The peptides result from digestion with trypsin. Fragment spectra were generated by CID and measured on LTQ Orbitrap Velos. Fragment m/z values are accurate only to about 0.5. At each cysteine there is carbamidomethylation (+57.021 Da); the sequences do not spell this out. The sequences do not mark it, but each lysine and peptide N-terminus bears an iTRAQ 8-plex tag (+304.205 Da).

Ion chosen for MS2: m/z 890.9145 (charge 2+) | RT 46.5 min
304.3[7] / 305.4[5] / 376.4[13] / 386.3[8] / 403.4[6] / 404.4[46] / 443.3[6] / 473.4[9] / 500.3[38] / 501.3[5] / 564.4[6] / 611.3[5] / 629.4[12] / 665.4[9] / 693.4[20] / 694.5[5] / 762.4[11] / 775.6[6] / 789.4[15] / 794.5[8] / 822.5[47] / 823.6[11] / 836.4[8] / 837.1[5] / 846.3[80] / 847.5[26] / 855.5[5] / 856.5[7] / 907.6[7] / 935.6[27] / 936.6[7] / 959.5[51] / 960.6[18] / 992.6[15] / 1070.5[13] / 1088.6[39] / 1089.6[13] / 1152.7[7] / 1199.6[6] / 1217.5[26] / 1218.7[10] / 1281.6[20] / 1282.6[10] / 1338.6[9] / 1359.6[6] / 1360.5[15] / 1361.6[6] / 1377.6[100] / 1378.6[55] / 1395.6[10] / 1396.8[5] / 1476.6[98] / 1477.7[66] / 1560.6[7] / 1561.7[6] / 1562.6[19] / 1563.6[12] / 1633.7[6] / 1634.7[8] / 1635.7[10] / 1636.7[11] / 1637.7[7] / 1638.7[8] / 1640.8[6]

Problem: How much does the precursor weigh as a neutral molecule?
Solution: 1779.814 Da = 2 × (m/z − 1.00728).

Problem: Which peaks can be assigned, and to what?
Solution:
m/z 386.3: y4
m/z 443.3: y5 +G
m/z 500.3: y6 +G
m/z 629.4: y7 +E
m/z 789.4: y8 +C
m/z 846.3: y9 +G
m/z 959.5: y10 +L
m/z 1088.6: y11 +E
m/z 1217.5: y12 +E
m/z 1377.6: y13 +C
m/z 404.4: b1 +V
m/z 564.4: b2 +C
m/z 693.4: b3 +E
m/z 822.5: b4 +E
m/z 935.6: b5 +L
m/z 992.6: b6 +G
m/z 1152.7: b7 +C
m/z 1281.6: b8 +E
m/z 1338.6: b9 +G
m/z 1395.6: b10 +G
m/z 611.3: y7-H2O
m/z 1070.5: y11-H2O
m/z 1199.6: y12-H2O
m/z 1359.6: y13-H2O
m/z 1360.5: y13-NH3
m/z 376.4: a1
m/z 665.4: a3
m/z 794.5: a4
m/z 907.6: a5
m/z 501.3: y6 iso1
m/z 694.5: b3 iso1
m/z 823.6: b4 iso1
m/z 847.5: y9 iso1
m/z 936.6: b5 iso1
m/z 960.6: y10 iso1
m/z 1089.6: y11 iso1
m/z 1218.7: y12 iso1
m/z 1282.6: b8 iso1
m/z 1361.6: y13-NH3 iso1
m/z 1378.6: y13 iso1
m/z 1396.8: b10 iso1

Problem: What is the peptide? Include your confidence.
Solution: VCEELGCEGGPGGR (prob. 99%)

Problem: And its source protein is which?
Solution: ATP-dependent RNA helicase DHX29 (Dhx29, D3ZHW0, Rattus norvegicus), residues 642 to 655.

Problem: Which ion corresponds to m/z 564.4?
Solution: The ion at m/z 564.4 is b2, corresponding to the first 2 residues (VC), charge 1+.